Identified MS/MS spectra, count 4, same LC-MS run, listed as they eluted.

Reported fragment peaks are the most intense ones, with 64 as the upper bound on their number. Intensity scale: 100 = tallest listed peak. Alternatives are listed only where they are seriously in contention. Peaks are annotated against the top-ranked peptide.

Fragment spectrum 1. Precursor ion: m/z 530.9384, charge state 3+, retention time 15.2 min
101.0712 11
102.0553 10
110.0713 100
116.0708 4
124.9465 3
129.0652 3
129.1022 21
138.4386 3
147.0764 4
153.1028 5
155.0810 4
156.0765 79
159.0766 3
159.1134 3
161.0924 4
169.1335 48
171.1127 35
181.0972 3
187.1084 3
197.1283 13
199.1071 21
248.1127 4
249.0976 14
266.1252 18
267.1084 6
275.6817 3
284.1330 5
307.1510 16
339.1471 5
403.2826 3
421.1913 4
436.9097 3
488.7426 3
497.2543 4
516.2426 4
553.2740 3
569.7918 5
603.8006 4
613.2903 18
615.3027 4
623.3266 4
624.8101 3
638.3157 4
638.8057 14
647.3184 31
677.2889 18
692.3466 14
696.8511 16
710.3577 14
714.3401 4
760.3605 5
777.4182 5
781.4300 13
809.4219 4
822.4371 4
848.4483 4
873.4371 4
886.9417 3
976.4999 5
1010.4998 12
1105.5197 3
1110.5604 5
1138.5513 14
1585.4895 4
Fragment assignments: [(156.0765, "y1 +H"), (284.1330, "y2 +Q"), (421.1913, "y3 +H"), (777.4182, "y6 +SRI"), (848.4483, "y7 +A"), (976.4999, "y8 +Q"), (553.2740, "y9²⁺ +E"), (603.8006, "y10²⁺ +T"), (647.3184, "y11²⁺ +S"), (696.8511, "y12²⁺ +V"), (497.2543, "y13³⁺ +P"), (199.1071, "b2 +TP"), (615.3027, "b6"), (266.1252, "y2-H2O"), (267.1084, "y2-NH3"), (638.3157, "y11-H2O²⁺"), (638.8057, "y11-NH3²⁺"), (181.0972, "b2-H2O"), (171.1127, "a2"), (159.0766, "AS internal"), (159.1134, "VS-CO internal"), (169.1335, "PV-CO internal"), (187.1084, "VS internal"), (197.1283, "PV internal"), (101.0712, "imm Q"), (102.0553, "imm E"), (110.0713, "imm H")]
Rank 1: TPVSTEQASRIHQH
Confidence: 0.99
PTMs: none
Elemental formula: C66H107N23O23
Mass error: +1.5 ppm
Explained intensity: 64%

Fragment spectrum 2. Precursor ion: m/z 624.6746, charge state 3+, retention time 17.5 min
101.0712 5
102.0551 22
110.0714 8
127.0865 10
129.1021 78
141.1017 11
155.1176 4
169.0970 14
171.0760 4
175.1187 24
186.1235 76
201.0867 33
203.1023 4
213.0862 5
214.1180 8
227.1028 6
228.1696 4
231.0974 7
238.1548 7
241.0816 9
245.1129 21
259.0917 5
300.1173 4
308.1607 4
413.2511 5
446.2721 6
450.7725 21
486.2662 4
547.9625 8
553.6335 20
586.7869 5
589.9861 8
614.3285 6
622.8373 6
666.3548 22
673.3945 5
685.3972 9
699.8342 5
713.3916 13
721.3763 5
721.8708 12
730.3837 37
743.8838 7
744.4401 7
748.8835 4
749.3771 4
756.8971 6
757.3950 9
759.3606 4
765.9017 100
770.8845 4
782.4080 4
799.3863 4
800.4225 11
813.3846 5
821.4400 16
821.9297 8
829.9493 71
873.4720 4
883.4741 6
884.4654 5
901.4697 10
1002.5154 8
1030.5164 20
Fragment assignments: [(175.1187, "y1 +R"), (446.2721, "y4 +GTL"), (673.3945, "y6 +NL"), (744.4401, "y7 +A"), (450.7725, "y8²⁺ +R"), (622.8373, "y11²⁺ +QTD"), (666.3548, "y12²⁺ +S"), (730.3837, "y13²⁺ +Q"), (765.9017, "y14²⁺ +A"), (829.9493, "y15²⁺ +K"), (553.6335, "y15³⁺"), (214.1180, "b2 +NV"), (413.2511, "b4 +KA"), (614.3285, "y11-NH3²⁺"), (721.3763, "y13-H2O²⁺"), (721.8708, "y13-NH3²⁺"), (756.8971, "y14-H2O²⁺"), (757.3950, "y14-NH3²⁺"), (821.4400, "y15-NH3²⁺"), (186.1235, "a2"), (228.1696, "VK internal"), (101.0712, "imm Q")]
Rank 1: NVKAQSQTDRANLGTLR
Confidence: 0.99
PTMs: none
Elemental formula: C76H134N28O27
Mass error: +2.5 ppm
Explained intensity: 53%

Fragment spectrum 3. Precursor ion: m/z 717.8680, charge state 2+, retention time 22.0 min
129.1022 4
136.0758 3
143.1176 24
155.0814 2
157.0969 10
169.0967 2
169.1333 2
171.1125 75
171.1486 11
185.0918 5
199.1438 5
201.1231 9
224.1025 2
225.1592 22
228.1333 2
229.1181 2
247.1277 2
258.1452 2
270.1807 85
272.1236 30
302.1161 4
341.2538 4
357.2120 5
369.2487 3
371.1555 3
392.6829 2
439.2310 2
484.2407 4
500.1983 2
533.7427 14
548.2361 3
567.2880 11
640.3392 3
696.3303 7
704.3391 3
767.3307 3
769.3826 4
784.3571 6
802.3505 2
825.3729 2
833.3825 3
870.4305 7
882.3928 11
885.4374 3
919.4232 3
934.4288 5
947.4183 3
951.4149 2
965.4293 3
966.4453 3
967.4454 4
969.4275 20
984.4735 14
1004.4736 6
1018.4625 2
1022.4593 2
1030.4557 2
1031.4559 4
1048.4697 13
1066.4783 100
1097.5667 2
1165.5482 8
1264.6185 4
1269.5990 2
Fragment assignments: [(439.2310, "y3 +RYT"), (567.2880, "y4 +Q"), (696.3303, "y5 +E"), (825.3729, "y6 +Q(deam)"), (882.3928, "y7 +G"), (969.4275, "y8 +S"), (1066.4783, "y9 +P"), (533.7427, "y9²⁺"), (1165.5482, "y10 +V"), (1264.6185, "y11 +V"), (171.1125, "b2 +AV"), (270.1807, "b3 +V"), (369.2487, "b4 +V"), (951.4149, "y8-H2O"), (1048.4697, "y9-H2O"), (143.1176, "a2"), (341.2538, "a4"), (157.0969, "PS-CO internal"), (171.1486, "VV-CO internal"), (185.0918, "PS internal"), (199.1438, "VV internal"), (371.1555, "PSGQ(deam) internal"), (500.1983, "PSGQ(deam)E internal"), (136.0758, "imm Y")]
Rank 1: AVVVPSGQ(deam)EQRYT
Confidence: 0.99
PTMs: deamidation on Q8
Elemental formula: C62H99N17O22
Mass error: +4.4 ppm
Explained intensity: 69%

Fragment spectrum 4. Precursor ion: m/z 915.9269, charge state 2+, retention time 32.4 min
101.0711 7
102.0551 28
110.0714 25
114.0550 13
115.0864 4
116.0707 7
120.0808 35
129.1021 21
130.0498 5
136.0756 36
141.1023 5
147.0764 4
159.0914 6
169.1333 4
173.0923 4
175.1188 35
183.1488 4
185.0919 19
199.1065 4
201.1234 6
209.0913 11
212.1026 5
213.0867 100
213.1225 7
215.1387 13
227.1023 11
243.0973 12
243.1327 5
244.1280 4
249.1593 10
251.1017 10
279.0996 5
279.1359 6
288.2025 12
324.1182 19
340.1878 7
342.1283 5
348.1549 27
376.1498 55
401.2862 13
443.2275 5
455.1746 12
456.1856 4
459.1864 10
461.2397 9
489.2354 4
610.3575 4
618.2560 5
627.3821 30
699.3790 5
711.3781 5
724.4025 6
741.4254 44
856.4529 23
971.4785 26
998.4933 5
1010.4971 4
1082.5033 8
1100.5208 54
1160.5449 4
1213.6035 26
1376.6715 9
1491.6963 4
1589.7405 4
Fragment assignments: [(175.1188, "y1 +R"), (288.2025, "y2 +I"), (401.2862, "y3 +L"), (627.3821, "y5 +PE"), (741.4254, "y6 +N"), (856.4529, "y7 +D"), (971.4785, "y8 +D"), (1100.5208, "y9 +E"), (1213.6035, "y10 +I"), (1376.6715, "y11 +Y"), (1491.6963, "y12 +D"), (114.0550, "b1 +(ac)-A"), (243.0973, "b2 +E"), (455.1746, "b4 +PD"), (610.3575, "y5-NH3"), (724.4025, "y6-NH3"), (1082.5033, "y9-H2O"), (324.1182, "EPD-H2O internal"), (340.1878, "PEL internal"), (342.1283, "EPD internal"), (376.1498, "PDY internal"), (489.2354, "PDYI internal"), (102.0551, "imm E"), (136.0756, "imm Y")]
Rank 1: (ac)-AEPDYIEDDNPELIR
Confidence: 0.99
PTMs: acetylation on the N-terminus
Elemental formula: C79H119N19O31
Mass error: +4.0 ppm
Explained intensity: 53%

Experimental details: Sample organism: Homo sapiens. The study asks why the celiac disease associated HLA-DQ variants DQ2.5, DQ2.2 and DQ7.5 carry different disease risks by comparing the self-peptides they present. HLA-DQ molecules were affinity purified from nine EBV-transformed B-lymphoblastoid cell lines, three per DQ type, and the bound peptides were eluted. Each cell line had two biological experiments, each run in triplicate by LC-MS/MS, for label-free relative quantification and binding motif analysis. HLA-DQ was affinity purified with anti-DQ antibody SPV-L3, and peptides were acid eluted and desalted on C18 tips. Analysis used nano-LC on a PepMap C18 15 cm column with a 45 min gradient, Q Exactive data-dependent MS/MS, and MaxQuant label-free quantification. Conditions of this sample: strain: EBV-transformed B-lymphoblastoid cell line; material: cells; medium: RPMI with 10% fetal calf serum; extract: HLA-DQ bound peptides, anti-DQ affinity purification and acid elution; method: nano-LC C18, Q Exactive data-dependent acquisition, positive mode. Fragmented using HCD.